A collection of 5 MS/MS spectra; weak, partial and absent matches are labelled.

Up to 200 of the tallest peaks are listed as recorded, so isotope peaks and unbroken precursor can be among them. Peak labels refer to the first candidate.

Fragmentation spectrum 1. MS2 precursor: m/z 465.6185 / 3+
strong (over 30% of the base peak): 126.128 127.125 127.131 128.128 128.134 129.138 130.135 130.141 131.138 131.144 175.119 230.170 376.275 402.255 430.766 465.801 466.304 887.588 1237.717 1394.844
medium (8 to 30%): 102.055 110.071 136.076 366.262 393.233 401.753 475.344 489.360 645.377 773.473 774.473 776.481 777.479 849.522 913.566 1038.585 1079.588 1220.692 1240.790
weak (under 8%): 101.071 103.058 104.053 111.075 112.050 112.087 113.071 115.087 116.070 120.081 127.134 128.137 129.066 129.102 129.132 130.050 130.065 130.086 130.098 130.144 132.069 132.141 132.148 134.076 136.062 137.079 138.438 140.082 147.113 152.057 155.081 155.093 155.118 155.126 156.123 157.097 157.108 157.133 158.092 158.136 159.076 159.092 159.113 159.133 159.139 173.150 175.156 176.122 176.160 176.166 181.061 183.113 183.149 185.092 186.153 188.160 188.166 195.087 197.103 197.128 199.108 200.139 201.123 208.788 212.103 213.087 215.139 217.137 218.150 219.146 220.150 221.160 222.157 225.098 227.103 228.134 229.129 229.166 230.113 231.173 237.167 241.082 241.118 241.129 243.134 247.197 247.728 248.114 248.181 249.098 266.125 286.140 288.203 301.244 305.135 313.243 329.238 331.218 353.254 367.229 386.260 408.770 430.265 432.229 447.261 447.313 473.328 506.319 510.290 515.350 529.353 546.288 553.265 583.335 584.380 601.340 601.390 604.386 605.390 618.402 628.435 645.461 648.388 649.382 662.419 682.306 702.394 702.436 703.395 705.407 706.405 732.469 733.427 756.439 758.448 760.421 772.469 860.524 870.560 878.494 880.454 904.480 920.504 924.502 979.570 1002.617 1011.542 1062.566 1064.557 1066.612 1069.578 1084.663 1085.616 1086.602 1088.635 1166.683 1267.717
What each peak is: imm E = 102.055, imm E 13C = 103.058, imm R-NH3 = 112.087, tag reporter = 126.128, tag reporter = 127.125, tag reporter = 127.131, tag reporter = 127.134, tag reporter = 128.128, tag reporter = 128.134, tag reporter = 128.137, tag reporter = 129.132, tag reporter = 129.138, tag reporter = 130.135, tag reporter = 130.141, tag reporter = 130.144, tag reporter = 131.138, tag reporter = 131.144, tag reporter 13C = 132.141, tag reporter 13C = 132.148, imm Y = 136.076, imm Y 13C = 137.079, cleaved tag = 230.170, cleaved tag 13C = 231.173, y1+ = 376.275, b1+ = 393.233, y2+ = 475.344, b2+ = 506.319, b6++ = 510.290, y3+ = 604.386, b3+ = 662.419, y4+ = 733.427, b5+ = 920.504, y6+ = 1002.617, prec+ = 1394.844
ID: [TMT6plex]-YLREEVK[TMT6plex]
Chance of being right: 90%

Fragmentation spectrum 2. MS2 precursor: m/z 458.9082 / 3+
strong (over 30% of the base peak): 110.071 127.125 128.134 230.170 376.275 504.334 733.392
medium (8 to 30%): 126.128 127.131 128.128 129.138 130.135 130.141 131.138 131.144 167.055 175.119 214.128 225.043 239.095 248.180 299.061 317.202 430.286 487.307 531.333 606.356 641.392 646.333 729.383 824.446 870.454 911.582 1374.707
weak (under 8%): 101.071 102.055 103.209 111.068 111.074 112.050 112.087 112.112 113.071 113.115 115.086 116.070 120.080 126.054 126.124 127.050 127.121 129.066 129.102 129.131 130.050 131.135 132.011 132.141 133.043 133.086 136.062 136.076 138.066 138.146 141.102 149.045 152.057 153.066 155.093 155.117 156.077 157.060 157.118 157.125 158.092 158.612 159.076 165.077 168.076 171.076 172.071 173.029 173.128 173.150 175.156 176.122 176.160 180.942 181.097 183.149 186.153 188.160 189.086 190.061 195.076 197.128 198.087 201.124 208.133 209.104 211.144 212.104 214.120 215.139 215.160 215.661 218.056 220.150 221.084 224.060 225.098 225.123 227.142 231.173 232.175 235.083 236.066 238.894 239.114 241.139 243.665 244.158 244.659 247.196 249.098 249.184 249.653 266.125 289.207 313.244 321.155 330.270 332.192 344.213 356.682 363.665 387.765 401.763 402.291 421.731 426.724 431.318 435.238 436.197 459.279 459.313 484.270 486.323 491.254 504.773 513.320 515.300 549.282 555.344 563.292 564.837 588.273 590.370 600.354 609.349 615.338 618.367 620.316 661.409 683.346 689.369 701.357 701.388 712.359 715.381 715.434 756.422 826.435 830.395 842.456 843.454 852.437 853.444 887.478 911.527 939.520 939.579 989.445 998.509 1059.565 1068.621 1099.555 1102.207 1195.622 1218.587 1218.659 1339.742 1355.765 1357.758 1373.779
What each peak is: imm R-NH3 = 112.087, tag reporter = 126.124, tag reporter = 126.128, tag reporter = 127.121, tag reporter = 127.125, tag reporter = 127.131, tag reporter = 128.128, tag reporter = 128.134, tag reporter = 129.131, tag reporter = 129.138, tag reporter = 130.135, tag reporter = 130.141, tag reporter = 131.135, tag reporter = 131.138, tag reporter = 131.144, tag reporter 13C = 132.141, imm C(cam) = 133.043, y1-NH3+ = 158.092, y1+ = 175.119, y1+ 13C = 176.122, cleaved tag = 230.170, cleaved tag 13C = 231.173, cleaved tag 13C2 = 232.175, b5-NH3++ = 356.682, y3+ = 436.197, b2-NH3+ = 484.270, y4+ = 549.282, b4+ = 615.338, y5+ = 646.333, a5+ = 701.388, b5-NH3+ = 712.359, b5+ = 729.383, b6+ = 826.435, a7+ = 911.527, b7+ = 939.520, y9+ = 989.445, b8+ = 1099.555, prec+ = 1374.707
ID: [TMT6plex]-RDGGNPLC[Carbamidomethyl]TR
Chance of being right: 90%

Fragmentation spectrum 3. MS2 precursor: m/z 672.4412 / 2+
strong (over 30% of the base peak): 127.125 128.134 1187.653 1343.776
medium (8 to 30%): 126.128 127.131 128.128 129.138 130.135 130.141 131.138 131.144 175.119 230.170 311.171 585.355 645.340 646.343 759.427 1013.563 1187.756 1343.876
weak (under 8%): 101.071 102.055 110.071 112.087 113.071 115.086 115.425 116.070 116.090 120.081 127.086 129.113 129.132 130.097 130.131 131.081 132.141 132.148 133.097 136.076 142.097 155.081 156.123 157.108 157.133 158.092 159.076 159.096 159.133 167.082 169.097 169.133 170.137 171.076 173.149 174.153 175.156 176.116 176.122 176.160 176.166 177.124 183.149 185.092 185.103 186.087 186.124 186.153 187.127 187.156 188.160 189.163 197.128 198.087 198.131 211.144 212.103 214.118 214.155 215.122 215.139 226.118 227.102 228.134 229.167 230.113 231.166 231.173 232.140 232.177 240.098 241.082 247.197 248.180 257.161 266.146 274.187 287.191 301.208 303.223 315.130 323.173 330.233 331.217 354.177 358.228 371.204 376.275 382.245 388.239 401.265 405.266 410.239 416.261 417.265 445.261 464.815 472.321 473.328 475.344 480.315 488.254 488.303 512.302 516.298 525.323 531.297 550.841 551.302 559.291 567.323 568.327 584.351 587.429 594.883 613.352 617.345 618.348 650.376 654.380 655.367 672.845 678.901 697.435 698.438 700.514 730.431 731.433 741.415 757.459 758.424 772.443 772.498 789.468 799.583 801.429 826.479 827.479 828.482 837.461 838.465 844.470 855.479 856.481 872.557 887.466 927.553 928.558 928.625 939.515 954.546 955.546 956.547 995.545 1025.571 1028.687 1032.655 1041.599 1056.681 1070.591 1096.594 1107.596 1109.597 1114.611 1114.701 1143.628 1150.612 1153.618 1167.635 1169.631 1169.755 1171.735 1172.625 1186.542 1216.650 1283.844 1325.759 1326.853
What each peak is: imm Q = 101.071, imm E = 102.055, imm R-NH3 = 112.087, tag reporter = 126.128, tag reporter = 127.125, tag reporter = 127.131, tag reporter = 128.128, tag reporter = 128.134, imm R = 129.113, tag reporter = 129.132, tag reporter = 129.138, tag reporter = 130.131, tag reporter = 130.135, tag reporter = 130.141, tag reporter = 131.138, tag reporter = 131.144, tag reporter 13C = 132.141, tag reporter 13C = 132.148, y1-H2O+ = 157.108, y1-NH3+ = 158.092, y1-NH3+ 13C = 159.096, y1+ = 175.119, y1+ 13C = 176.122, y1+ 13C2 = 177.124, cleaved tag = 230.170, cleaved tag 13C = 231.173, cleaved tag 13C2 = 232.177, y3+ = 416.261, b4++ = 464.815, b1+ = 587.429, b2+ = 700.514, y6+ = 757.459, b3+ = 799.583, b4+ = 928.625, a5+ = 1028.687, b5+ = 1056.681, b6+ = 1169.755, prec+ = 1343.876
ID: [TMT6plex]-K[TMT6plex]LVEQLR
Chance of being right: 60%

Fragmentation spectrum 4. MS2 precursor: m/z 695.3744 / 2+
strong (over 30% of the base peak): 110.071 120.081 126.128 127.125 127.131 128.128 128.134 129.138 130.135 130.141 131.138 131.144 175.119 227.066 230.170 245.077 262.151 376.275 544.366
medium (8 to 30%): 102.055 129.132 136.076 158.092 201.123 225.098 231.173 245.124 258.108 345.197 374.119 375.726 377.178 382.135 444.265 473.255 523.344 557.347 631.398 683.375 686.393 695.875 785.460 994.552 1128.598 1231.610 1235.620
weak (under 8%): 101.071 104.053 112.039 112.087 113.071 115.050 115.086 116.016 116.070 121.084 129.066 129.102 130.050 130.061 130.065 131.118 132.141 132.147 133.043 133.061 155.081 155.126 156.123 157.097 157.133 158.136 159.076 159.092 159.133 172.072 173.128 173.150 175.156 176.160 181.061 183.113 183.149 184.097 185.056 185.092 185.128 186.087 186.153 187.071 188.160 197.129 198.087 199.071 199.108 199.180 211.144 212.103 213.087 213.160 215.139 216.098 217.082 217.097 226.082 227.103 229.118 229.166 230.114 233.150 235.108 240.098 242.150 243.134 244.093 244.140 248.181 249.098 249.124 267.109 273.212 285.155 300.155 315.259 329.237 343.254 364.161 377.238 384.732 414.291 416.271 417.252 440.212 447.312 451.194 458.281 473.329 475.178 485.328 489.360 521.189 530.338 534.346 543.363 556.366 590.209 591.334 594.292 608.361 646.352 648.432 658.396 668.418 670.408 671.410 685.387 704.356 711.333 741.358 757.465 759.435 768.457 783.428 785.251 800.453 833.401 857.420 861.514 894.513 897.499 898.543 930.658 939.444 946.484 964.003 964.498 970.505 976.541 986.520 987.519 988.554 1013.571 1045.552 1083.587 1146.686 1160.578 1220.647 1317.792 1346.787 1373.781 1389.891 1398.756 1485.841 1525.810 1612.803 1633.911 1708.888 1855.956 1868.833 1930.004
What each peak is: imm E = 102.055, imm R-NH3 = 112.087, tag reporter = 126.128, tag reporter = 127.125, tag reporter = 127.131, tag reporter = 128.128, tag reporter = 128.134, tag reporter = 129.132, tag reporter = 129.138, tag reporter = 130.135, tag reporter = 130.141, tag reporter = 131.138, tag reporter = 131.144, tag reporter 13C = 132.141, tag reporter 13C = 132.147, y1-NH3+ = 158.092, y1+ = 175.119, cleaved tag = 230.170, cleaved tag 13C = 231.173, y2-H2O+ = 244.140, y2-NH3+ = 245.124, y2+ = 262.151, b1+ = 345.197, y3+ = 377.178, a2+ = 416.271, b2+ = 444.265, y4-NH3+ = 475.178, b3+ = 557.347, a4+ = 658.396, b4+ = 686.393, y6+ = 704.356, a5+ = 757.465, b5+ = 785.460, y7+ = 833.401, b6+ = 898.543, y8+ = 946.484, b7+ = 1013.571, y9+ = 1045.552, b8+ = 1128.598
ID: [TMT6plex]-DVLEVLDDSR
Chance of being right: 99%

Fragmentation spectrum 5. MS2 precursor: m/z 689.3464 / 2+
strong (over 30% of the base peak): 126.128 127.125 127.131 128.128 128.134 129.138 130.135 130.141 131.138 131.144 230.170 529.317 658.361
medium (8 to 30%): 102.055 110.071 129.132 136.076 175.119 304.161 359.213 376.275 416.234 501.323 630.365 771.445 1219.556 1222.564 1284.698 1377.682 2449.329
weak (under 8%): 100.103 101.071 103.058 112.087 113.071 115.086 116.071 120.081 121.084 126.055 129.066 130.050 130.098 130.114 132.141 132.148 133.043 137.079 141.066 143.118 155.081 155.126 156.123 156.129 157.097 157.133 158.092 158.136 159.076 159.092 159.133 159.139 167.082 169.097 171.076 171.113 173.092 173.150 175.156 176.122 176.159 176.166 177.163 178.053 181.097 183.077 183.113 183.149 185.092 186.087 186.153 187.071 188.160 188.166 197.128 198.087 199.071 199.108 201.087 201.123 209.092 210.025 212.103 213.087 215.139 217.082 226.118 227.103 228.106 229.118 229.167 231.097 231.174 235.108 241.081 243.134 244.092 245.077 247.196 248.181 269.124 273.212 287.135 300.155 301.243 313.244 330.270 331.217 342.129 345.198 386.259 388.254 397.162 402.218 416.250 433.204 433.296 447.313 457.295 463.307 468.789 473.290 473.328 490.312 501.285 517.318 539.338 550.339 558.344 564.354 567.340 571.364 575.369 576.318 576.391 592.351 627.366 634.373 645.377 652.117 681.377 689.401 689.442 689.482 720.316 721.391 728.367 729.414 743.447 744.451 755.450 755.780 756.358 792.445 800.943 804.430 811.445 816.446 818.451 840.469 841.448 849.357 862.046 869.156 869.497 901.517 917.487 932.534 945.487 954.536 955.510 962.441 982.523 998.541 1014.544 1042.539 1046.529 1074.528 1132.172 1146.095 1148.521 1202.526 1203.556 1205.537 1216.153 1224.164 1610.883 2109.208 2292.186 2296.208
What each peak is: imm E = 102.055, imm E 13C = 103.058, imm R-NH3 = 112.087, tag reporter = 126.128, tag reporter = 127.125, tag reporter = 127.131, tag reporter = 128.128, tag reporter = 128.134, tag reporter = 129.132, tag reporter = 129.138, tag reporter = 130.135, tag reporter = 130.141, tag reporter = 131.138, tag reporter = 131.144, tag reporter 13C = 132.141, tag reporter 13C = 132.148, y1-NH3+ = 158.092, imm W = 159.092, y1+ = 175.119, y1+ 13C = 176.122, cleaved tag = 230.170, cleaved tag 13C = 231.174, y2-NH3+ = 287.135, y2+ = 304.161, a1+ = 388.254, b1+ = 416.250, y3+ = 433.204, y6+ = 720.316, b4+ = 729.414, b5+ = 816.446, y7+ = 849.357, a6+ = 917.487, b6+ = 945.487, y8+ = 962.441, a7+ = 1046.529, b7+ = 1074.528, prec+ = 1377.682
ID: [TMT6plex]-WLEASEEER
Chance of being right: 90%

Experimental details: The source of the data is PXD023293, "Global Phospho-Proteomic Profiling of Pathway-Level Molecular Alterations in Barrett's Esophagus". The biological material was derived from Homo sapiens. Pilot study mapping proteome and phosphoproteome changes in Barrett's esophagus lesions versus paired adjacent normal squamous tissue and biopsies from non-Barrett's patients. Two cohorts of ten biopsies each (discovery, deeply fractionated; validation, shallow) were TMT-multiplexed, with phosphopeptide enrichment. Digestion of the proteins employed trypsin. The peptides were measured on Q Exactive HF-X. Where isotope peaks gave a fragment's charge, it was converted to its singly charged m/z.